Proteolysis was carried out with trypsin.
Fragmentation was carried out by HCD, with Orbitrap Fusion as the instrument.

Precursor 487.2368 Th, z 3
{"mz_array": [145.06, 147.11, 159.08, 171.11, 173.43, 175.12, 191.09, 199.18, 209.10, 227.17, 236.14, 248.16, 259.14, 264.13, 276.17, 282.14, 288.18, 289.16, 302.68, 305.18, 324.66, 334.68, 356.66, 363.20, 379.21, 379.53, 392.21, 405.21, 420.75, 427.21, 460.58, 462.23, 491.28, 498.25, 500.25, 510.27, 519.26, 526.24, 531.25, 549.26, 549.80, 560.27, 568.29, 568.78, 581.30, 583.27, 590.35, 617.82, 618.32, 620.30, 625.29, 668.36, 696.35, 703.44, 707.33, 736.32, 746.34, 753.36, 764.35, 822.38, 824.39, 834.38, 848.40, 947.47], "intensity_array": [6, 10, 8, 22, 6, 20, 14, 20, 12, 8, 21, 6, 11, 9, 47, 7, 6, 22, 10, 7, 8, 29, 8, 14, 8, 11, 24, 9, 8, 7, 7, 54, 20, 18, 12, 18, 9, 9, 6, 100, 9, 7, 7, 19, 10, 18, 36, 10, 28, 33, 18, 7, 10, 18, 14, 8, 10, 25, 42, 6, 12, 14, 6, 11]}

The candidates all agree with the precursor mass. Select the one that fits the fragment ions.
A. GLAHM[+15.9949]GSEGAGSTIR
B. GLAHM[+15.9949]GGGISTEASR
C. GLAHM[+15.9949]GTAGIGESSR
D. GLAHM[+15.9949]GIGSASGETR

Option D. b and y ions matched in the spectrum: 5 for A, 7 for B, 5 for C and 13 for D.

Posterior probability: 0.99
Annotated peaks: 175.12 y(1), 276.17 y(2), 405.21 y(3), 462.23 y(4), 549.26 y(5), 620.30 y(6), 707.33 y(7), 764.35 y(8), 171.11 b(2), 379.21 b(4), 526.24 b(5), 583.27 b(6), 696.35 b(7), 259.14 y(2)-NH3, 531.25 y(5)-H2O, 746.34 y(8)-H2O, 519.26 b(6)-CH4SO, 822.38 b(9)-H2O, 498.25 a(5), 145.06 GS internal, 159.08 SA internal, 209.10 AH internal